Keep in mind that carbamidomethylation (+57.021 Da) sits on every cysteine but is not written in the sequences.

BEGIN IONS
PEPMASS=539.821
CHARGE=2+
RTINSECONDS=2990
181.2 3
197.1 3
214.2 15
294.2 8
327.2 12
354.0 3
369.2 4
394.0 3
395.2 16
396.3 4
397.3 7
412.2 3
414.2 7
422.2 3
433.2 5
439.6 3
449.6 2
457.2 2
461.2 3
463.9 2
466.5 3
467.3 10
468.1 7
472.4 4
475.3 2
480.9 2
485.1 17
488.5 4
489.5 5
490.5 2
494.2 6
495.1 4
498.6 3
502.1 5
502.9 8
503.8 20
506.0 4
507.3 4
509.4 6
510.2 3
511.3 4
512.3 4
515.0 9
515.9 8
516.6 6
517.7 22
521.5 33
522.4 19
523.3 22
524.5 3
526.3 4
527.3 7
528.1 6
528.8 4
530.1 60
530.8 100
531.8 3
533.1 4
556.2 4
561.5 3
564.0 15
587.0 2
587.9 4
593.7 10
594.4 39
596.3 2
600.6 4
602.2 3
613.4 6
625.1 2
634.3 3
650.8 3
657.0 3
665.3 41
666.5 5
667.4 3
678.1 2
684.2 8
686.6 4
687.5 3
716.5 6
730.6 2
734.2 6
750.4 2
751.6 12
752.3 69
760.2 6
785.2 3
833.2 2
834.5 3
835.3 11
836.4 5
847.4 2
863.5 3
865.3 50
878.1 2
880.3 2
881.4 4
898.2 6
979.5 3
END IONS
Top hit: VNLSAAQTLR(+6)
Reliability: near certain
Chemical formula: C39[13C]6H81N15O15; Intensity explained: 47%; Bond coverage: 9 of 9; Protein's organism: Mus musculus; Observed mass: 1077.627 Da; Stretches of unproven order: none
Fragment annotation: 181.2 is y1 | 197.1 is b2-NH3 | 214.2 is b2 | 294.2 is y2 | 327.2 is b3 | 395.2 is y3 | 397.3 is b4-NH3 | 414.2 is b4 | 467.3 is b5-H2O | 485.1 is b5 | 523.3 is y4 | 530.8 is precursor-H2O(2+) | 556.2 is b6 | 594.4 is y5 | 665.3 is y6 | 752.3 is y7 | 865.3 is y8 | 881.4 is b9-NH3 | 979.5 is y9

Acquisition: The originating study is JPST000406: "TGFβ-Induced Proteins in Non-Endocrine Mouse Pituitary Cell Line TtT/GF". The analysed material came from Mus musculus. Conditions of this sample: strain: TtT/GF; material: cultured cells; silac mix: vehicle (light) and SB431542 TGFβ receptor I inhibitor (heavy); fraction: fraction 24. The proteins were cleaved with trypsin. Instrument for these spectra: LTQ Orbitrap. Fragments were measured at unit resolution, so match them within 0.5 m/z.